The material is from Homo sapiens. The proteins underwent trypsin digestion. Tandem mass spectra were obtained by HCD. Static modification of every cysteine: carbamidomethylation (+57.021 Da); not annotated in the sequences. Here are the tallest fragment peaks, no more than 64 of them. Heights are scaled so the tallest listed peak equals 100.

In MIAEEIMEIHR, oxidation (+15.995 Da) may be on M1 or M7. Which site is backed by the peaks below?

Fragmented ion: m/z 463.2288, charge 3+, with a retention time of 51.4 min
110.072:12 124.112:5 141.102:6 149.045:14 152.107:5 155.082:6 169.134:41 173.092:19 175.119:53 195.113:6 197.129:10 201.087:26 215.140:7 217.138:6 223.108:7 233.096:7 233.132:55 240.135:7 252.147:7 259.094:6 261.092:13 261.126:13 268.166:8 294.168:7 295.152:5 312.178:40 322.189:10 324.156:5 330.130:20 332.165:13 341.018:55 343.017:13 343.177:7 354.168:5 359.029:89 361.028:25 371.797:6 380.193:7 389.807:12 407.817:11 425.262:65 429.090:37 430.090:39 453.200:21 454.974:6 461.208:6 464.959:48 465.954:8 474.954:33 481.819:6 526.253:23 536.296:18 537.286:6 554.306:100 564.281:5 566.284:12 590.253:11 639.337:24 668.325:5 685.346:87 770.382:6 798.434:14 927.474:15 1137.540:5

The peptide is M[+15.9949]IAEEIMEIHR; the site is M1. y5 at 685.346, y6 at 798.434 and y7 at 927.474 can be matched with the modification on M1, but not with it on M7.

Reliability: near certain, 99%
Labelled peaks: 110.072 = Imm-H | 173.092 = int AE-28 | 175.119 = y1 | 197.129 = b2-64 | 201.087 = int AE | 233.096 = int ME-28 | 233.132 = a2 | 259.094 = int EE | 261.092 = int ME | 261.126 = b2 | 268.166 = b3-64 | 294.168 = y2-18 | 295.152 = y2-17 | 312.178 = y2 | 330.130 = int AEE | 332.165 = b3 | 343.177 = y5^2 | 380.193 = int EIH | 425.262 = y3 | 461.208 = b4 | 526.253 = b5-64 | 536.296 = y4-18 | 554.306 = y4 | 564.281 = y9^2 | 590.253 = b5 | 639.337 = b6-64 | 668.325 = y5-17 | 685.346 = y5 | 770.382 = b7-64 | 798.434 = y6 | 927.474 = y7